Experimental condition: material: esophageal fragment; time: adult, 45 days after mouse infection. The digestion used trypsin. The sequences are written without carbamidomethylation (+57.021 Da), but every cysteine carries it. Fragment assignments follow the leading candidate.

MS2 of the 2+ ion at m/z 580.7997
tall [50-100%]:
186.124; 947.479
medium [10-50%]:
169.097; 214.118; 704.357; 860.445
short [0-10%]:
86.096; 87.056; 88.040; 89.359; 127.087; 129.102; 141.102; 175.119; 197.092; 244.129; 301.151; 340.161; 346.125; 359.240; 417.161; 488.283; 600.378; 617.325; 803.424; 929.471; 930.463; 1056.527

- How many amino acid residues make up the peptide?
  The peptide is 11 residues long.

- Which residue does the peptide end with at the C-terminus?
  R, arginine.

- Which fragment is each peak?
  86.096 [immonium L/I], 87.056 [a_1], 175.119 [y_1], 186.124 [a_2], 197.092 [b_2-NH3], 214.118 [b_2], 244.129 [int. VSG], 301.151 [b_3], 340.161 [b_4-H2O], 346.125 [int. SEE], 359.240 [y_3], 417.161 [int. SEEA], 488.283 [y_4], 617.325 [y_5], 704.357 [y_6], 803.424 [y_7], 860.445 [y_8], 929.471 [y_9-H2O], 947.479 [y_9]

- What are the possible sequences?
  #1 NVSGVSEEALR (confidence 0.99)

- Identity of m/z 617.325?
  You are looking at y_5 at m/z 617.325, which corresponds to the last 5 residues (EEALR), charge 1+.

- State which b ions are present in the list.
  b2 and b3.